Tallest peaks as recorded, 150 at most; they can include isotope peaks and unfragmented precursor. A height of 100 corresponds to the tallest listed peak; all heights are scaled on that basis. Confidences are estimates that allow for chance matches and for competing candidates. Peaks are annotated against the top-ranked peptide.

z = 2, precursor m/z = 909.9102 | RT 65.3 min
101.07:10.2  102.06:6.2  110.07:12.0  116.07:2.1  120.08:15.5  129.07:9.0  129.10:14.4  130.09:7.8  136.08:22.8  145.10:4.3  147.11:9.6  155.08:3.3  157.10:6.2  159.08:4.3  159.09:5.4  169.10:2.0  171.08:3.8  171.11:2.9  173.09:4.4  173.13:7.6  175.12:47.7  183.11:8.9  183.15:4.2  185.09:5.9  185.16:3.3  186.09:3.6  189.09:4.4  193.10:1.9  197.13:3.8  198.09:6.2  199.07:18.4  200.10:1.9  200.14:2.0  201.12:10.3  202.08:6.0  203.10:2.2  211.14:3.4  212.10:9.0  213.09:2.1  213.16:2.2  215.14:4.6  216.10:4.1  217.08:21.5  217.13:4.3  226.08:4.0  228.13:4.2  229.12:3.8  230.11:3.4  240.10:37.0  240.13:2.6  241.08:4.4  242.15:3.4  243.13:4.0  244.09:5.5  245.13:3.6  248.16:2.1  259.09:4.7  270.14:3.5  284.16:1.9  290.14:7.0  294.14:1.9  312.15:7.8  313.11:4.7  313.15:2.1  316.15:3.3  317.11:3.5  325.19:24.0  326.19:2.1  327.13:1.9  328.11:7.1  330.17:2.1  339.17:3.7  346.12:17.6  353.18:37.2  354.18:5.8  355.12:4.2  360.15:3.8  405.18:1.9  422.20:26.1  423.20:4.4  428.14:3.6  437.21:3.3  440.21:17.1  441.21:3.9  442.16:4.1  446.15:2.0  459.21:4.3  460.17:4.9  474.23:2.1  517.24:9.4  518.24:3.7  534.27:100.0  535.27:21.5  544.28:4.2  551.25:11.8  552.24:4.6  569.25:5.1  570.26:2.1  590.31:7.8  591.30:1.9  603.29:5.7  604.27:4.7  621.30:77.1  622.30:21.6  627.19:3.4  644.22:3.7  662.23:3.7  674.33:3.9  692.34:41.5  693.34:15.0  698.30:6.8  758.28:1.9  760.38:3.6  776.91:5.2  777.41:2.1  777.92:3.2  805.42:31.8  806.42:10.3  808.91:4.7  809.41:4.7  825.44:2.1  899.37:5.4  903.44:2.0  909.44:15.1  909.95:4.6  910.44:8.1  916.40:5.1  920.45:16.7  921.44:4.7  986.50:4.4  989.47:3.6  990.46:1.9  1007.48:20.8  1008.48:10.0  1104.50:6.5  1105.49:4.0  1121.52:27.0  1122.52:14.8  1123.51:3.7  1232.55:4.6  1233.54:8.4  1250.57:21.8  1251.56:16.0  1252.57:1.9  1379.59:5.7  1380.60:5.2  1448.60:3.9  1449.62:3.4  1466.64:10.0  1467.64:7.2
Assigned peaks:
175.12,y1+ +R
290.14,y2+ +D
437.21,y3+ +F
534.27,y4+ +P
621.30,y5+ +S
692.34,y6+ +A
805.42,y7+ +L
920.45,y8+ +D
1007.48,y9+ +S
1121.52,y10+ +N
1250.57,y11+ +E
1466.64,y13+ +SE
240.10,b2+ +(pyro)-QQ
353.18,b3+ +I
440.21,b4+ +S
569.25,b5+ +E
698.30,b6+ +E
899.37,b8+ +NS
517.24,y4-NH3+
603.29,y5-H2O+
604.27,y5-NH3+
674.33,y6-H2O+
989.47,y9-H2O+
990.46,y9-NH3+
1104.50,y10-NH3+
1232.55,y11-H2O+
1233.54,y11-NH3+
422.20,b4-H2O+
551.25,b5-H2O+
212.10,a2+
325.19,a3+
157.10,int. SP-CO
159.08,int. AS
173.13,int. IS-CO
183.11,int. IS-H2O
185.09,int. SP
189.09,int. SE-CO
199.07,int. SE-H2O
201.12,int. IS
202.08,int. NS
216.10,int. EN-CO
217.08,int. SE
217.13,int. PF-CO
226.08,int. EN-H2O
229.12,int. DL
241.08,int. EE-H2O
242.15,int. QI
244.09,int. EN
245.13,int. PF
259.09,int. EE
312.15,int. ISE-H2O
317.11,int. NSD
328.11,int. SEE-H2O
330.17,int. ISE
346.12,int. SEE
360.15,int. PFD
446.15,int. ENSD
459.21,int. ISEE
460.17,int. SEEN
101.07,imm Q
102.06,imm E
120.08,imm F
326.19,a3+ iso1
354.18,b3+ iso1
518.24,y4-NH3+ iso1
535.27,y4+ iso1
570.26,b5+ iso1
622.30,y5+ iso1
693.34,y6+ iso1
806.42,y7+ iso1
921.44,y8+ iso1
1008.48,y9+ iso1
1122.52,y10+ iso1
1123.51,y10+ iso2
1251.56,y11+ iso1
1467.64,y13+ iso1
Best match: (pyro)-QQISEENSDLASPFDR
Probability correct: 0.99
Chemical formula: C76H115N21O31
Monoisotopic mass: 1817.8068 Da
Error: -0.5 ppm
Matched intensity: 75%
Cleavages seen: 14 of 15
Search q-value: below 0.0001
Organism: Drosophila melanogaster
Measured neutral mass: 1817.806 Da

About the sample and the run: The biological source of the sample is Drosophila melanogaster. Digest: trypsin. Instrument: Q Exactive; fragmentation: HCD.